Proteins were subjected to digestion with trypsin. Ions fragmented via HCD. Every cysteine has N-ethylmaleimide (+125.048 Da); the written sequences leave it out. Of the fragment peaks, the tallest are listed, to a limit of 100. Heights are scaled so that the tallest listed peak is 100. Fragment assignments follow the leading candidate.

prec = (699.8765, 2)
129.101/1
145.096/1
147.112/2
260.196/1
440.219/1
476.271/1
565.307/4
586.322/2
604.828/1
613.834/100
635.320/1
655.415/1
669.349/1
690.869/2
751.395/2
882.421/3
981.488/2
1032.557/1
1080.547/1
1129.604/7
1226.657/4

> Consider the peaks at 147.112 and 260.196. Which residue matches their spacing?
The distance between the peaks is 113.084, which fits the residue mass of leucine or isoleucine (L/I), 113.084.

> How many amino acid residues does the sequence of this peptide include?
The peptide has 13 residues.

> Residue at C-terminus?
Lysine, K.

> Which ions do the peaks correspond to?
| m/z | ion |
|---|---|
| 129.10 | y1-H2O+ |
| 145.10 | a2+ |
| 147.11 | y1+ |
| 260.20 | y2+ |
| 476.27 | y4+ |
| 565.31 | y10++ |
| 604.83 | y11-H2O++ |
| 613.83 | y11++ |
| 690.87 | precursor-H2O++ |
| 1032.56 | y9+ |
| 1129.60 | y10+ |
| 1226.66 | y11+ |

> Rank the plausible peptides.
#1 ATPPSLQLDESLK (0.99)

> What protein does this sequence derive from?
BY PROTMAP: gi|342320358|gb|EGU12299.1| Proteophosphoglycan ppg4 [Rhodotorula glutinis ATCC 204091] (FGENESH: predicted gene_18.69, A0A0K3CS43, Rhodotorula toruloides), residues 1045 to 1057 (not unique: other genes encoding it, 1).